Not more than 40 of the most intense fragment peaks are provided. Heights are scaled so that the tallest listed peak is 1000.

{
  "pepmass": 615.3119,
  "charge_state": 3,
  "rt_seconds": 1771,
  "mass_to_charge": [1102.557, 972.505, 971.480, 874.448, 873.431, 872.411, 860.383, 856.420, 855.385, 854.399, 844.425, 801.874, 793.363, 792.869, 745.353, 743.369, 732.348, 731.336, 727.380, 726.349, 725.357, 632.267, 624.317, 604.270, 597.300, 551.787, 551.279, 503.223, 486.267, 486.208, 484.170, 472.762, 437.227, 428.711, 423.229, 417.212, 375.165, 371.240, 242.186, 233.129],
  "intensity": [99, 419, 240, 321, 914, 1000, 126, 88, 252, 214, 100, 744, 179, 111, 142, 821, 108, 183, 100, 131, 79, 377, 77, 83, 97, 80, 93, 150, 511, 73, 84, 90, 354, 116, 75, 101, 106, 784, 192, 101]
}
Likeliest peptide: LKPYNQEVEEQDPVR
Confidence: 90%
Mods: none
Mass error: +1.5 ppm
Intensity explained: 70%
Measured neutral mass: 1842.914 Da
Order not shown by the fragments: L1-K2, P3-E7, E10-Q11, P13-R15
Labelled peaks:
872.411 → y7
743.369 → y6
371.240 → y3
801.874 → y13²⁺
486.267 → y4
632.267 → internal-PYNQE
437.227 → b7²⁺
855.385 → y7-NH3
971.480 → y8
854.399 → y7-H2O
242.186 → b2
731.336 → internal-PYNQEV
793.363 → y13-NH3²⁺
503.223 → internal-PYNQ
726.349 → y6-NH3
428.711 → b7-NH3²⁺
792.869 → y13-H2O²⁺
375.165 → internal-PYN
727.380 → b6-NH3
597.300 → y5-NH3
551.279 → b9²⁺
856.420 → b7-NH3
725.357 → y6-H2O

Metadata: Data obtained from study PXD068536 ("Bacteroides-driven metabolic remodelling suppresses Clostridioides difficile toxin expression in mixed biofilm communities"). Taxonomy: Phocaeicola dorei CL02T00C15. Recorded for this sample: strain: CL02T00C15; medium: SAB+ broth. Cleaved with trypsin. Instrument | timsTOF Pro.